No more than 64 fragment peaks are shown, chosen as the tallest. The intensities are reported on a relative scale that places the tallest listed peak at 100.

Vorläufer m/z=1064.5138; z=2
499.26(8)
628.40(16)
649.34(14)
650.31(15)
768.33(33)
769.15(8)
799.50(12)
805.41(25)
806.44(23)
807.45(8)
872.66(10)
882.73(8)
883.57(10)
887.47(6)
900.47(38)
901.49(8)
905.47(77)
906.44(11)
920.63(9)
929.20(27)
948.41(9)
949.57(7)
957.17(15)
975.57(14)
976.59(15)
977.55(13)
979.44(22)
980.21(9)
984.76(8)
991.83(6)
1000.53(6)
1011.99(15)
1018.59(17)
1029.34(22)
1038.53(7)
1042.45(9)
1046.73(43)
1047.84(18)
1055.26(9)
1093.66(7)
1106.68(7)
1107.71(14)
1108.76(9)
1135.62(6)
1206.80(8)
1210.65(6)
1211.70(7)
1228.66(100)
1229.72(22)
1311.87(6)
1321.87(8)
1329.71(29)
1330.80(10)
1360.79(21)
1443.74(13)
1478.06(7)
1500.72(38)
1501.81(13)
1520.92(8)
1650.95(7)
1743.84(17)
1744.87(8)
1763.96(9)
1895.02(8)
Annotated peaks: b4 499.26 | b5 628.40 | y6 768.33 | y6 isotope 769.15 | b7 799.50 | y15++ 872.66 | b8-NH3 883.57 | y7-H2O 887.47 | b8 900.47 | b8 isotope 901.49 | y7 905.47 | y7 isotope 906.44 | y16++ 929.20 | y17++ or b9-H2O 979.44 | y8-H2O 1000.53 | y8 1018.59 | b10-NH3 1093.66 | b11-NH3 1206.80 | y10-H2O 1210.65 | y10-NH3 1211.70 | y10 1228.66 | y10 isotope 1229.72 | y11 1329.71 | y11 isotope 1330.80 | b12 1360.79 | y12 1443.74 | y13 1500.72 | y13 isotope 1501.81 | b13 1520.92 | y15 1743.84 | y15 isotope 1744.87 | b15 1763.96 | b16 1895.02
Top hit: (cam)-LTLNEGNTPLIHC(cam)ENMSK (medium, 75%)
Precursor neutral mass: 2127.013 Da

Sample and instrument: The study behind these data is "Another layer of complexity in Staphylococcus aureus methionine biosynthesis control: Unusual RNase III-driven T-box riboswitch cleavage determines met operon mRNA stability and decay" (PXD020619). Sample organism: Staphylococcus aureus subsp. aureus str. Newman. Experimental condition: strain: Newman; material: cells; medium: chemically defined medium without methionine; treatment: methionine addition after methionine deprivation; dose: 10 mM methionine; time: 240 min after methionine addition; method: Orbitrap Elite, label-free. Digestion of the proteins employed trypsin. Tandem mass spectra were obtained by CID. The fragment scans are low resolution (about ±0.5 m/z).